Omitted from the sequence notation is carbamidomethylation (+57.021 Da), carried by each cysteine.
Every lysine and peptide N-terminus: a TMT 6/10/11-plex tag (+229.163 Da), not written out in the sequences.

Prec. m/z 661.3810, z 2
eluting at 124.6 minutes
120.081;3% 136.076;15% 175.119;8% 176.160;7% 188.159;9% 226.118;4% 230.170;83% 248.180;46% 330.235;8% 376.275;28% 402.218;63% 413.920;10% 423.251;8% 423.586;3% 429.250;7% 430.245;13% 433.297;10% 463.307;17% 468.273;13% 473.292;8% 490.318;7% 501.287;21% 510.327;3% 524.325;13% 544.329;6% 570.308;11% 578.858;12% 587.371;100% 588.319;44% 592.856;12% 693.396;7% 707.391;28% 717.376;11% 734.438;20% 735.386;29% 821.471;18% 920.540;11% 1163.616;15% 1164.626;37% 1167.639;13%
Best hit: GDVSFPGGK
Confidence: confident, 99%
Modifications: only the fixed ones
Chemical formula: C54[13C]8H98N12[15N]2O17
Calculated monoisotopic mass: 1320.7443 Da
Mass error: +2.3 ppm
Intensity explained: 63%
Source protein: Mitochondrial coenzyme A diphosphatase NUDT8 (NUDT8, Q8WV74)
Residues: 62-70
Protein's organism: Homo sapiens
Stretches of unproven order: G1-D2
Interpreted peaks:
120.081 → Imm-F
230.170 → whole tag
376.275 → y1
402.218 → b2
433.297 → y2
473.292 → a3
490.318 → y3
501.287 → b3
570.308 → b4-H2O
587.371 → y4
588.319 → b4
707.391 → a5
717.376 → b5-H2O
734.438 → y5
735.386 → b5
821.471 → y6
920.540 → y7

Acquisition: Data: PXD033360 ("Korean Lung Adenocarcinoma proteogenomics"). Sample organism: Homo sapiens. Sample conditions: material: lung tissue; clinical group: never-smoker lung adenocarcinoma without EGFR or ALK alteration; extract: tryptic peptides, high-pH reversed-phase fraction, global proteome; fraction: 21. Proteolytic enzyme: trypsin. Fragmentation by HCD; spectra measured on Q Exactive.